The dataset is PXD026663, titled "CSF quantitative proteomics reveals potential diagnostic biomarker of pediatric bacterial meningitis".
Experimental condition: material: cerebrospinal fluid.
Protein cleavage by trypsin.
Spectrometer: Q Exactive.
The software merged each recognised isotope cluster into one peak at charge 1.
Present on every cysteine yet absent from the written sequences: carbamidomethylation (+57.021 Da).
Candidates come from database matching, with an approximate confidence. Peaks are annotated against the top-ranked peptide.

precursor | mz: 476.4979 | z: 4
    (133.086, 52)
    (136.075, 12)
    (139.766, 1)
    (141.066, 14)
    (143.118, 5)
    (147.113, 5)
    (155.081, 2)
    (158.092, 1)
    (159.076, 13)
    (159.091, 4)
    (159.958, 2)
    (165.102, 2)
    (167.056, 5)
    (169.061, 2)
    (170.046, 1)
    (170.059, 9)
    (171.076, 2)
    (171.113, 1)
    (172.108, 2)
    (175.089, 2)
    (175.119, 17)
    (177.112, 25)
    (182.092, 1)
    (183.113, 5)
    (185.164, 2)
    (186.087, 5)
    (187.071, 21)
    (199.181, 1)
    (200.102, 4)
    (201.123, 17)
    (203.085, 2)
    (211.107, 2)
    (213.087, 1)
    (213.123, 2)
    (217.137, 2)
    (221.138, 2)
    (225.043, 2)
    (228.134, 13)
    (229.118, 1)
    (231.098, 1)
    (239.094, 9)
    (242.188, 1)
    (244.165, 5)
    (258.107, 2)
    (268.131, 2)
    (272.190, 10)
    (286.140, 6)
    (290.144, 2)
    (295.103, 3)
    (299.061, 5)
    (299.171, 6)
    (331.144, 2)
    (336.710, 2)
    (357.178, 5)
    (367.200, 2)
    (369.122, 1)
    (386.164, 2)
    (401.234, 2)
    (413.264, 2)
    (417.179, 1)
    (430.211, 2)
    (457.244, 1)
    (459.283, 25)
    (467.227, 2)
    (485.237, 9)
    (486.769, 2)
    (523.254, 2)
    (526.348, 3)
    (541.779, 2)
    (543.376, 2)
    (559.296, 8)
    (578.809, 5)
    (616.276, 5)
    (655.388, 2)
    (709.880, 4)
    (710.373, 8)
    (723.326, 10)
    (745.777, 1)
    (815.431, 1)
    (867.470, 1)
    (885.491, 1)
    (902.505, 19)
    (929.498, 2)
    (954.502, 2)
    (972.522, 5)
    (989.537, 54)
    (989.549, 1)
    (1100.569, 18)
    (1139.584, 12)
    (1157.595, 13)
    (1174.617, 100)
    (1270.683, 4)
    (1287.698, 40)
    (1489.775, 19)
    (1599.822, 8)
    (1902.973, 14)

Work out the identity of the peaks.
- 1174.62: y10+
- 989.54: y8+
- 1287.70: y11+
- 187.07: b2+
- 1489.78: y13+
- 902.51: y7+
- 1100.57: y9-NH3+
- 175.12: y1+
- 201.12: internal EV-CO
- 1902.97: prec+
- 1157.60: y10-NH3+
- 159.08: a2+
- 228.13: internal VQ
- 272.19: y4++
- 485.24: b5+
- 1599.82: y14-H2O+
- 559.30: y9++
- 286.14: b3+
- 299.17: internal VQA
- 186.09: internal GQ
- 972.52: y8-NH3+
- 143.12: internal LG-CO
- 578.81: y10-H2O++
- 616.28: b6+
- 357.18: internal EVQ
- 200.10: internal QA
- 1270.68: y11-NH3+
- 709.88: y12++
- 526.35: y4-NH3+
- 203.09: internal AM
- 655.39: y5-NH3+
- 331.14: internal QAM
- 413.26: y3-NH3+
- 169.06: b2-H2O+
- 336.71: y5++
- 175.09: internal AM-CO
- 467.23: b5-H2O+
- 211.11: internal EV-H2O
- 268.13: b3-H2O+
- 543.38: y4+
- 172.11: internal QA-CO
- 401.23: y6++
- 430.21: internal VQAM
- 171.11: internal LG
- 457.24: a5+
- 229.12: internal EV
- 231.10: internal TE
- 213.09: internal TE-H2O
- 158.09: y1-NH3+

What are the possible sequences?
- GEVQAMLGQSTEELRVR 0.99